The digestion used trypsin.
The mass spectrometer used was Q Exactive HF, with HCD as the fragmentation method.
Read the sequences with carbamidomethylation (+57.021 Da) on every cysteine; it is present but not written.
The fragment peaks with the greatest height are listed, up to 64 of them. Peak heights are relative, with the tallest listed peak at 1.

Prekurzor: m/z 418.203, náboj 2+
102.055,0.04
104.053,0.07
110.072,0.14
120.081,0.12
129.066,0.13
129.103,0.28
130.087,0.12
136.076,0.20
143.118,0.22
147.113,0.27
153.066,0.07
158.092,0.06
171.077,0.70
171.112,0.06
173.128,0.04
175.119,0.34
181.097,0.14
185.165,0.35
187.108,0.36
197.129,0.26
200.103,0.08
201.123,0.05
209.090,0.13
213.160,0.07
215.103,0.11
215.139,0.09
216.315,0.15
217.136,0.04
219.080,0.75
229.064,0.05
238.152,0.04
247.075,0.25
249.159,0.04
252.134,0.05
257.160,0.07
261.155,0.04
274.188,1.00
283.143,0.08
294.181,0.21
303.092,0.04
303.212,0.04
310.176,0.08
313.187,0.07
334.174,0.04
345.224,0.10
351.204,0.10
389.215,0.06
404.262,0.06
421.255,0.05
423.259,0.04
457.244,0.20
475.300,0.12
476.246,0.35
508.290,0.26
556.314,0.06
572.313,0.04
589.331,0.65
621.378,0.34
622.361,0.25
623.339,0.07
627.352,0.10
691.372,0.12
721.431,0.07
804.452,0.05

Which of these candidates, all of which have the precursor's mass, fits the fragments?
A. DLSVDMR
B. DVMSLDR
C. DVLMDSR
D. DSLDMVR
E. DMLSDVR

E

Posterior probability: 99%
Assignments: imm M = 104.053, y1-17 = 158.092, y1 = 175.119, a2 = 219.080, b2-18 = 229.064, b2 = 247.075, y2-17 = 257.160, y2 = 274.188, y3 = 389.215, y4 = 476.246, y5 = 589.331